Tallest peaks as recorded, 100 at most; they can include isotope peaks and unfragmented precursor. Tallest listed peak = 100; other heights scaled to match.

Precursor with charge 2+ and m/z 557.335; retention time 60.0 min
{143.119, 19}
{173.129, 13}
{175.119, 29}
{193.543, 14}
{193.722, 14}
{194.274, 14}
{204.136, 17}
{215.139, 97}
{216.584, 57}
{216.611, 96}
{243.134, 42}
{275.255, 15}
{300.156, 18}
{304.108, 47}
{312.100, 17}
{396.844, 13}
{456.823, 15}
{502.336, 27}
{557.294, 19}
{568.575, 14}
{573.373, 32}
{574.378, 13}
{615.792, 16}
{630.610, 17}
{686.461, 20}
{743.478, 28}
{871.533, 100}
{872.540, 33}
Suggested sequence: LEGAGLALTLR, probability 0.99
Chemical formula: C49H88N14O15 | Explained intensity: 51% | Bond coverage: 7 of 10 | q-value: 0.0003 | Protein's organism: Bos taurus | Neutral mass: 1112.655 Da | Order not shown by the fragments: L1-E2, L8-L10
Fragment annotation: 175.12: y1; 502.34: y4; 573.37: y5; 686.46: y6; 743.48: y7; 871.53: y9; 243.13: b2; 300.16: b3; 215.14: a2; 574.38: y5 13C; 872.54: y9 13C

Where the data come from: The specimen is from Bos taurus. Frozen pituitary tissue was bead-homogenised and the protein extracted, then digested with the PreOmics iST kit. Label-free LC-MS/MS used an M-Class UPLC coupled to a Q Exactive HF-X in random order. Proteins were quantified with MaxQuant. Sample conditions: material: anterior pituitary; treatment: high plane of nutrition; time: 21 weeks of age. Enzymatic digestion was performed using trypsin. Fragmentation = HCD.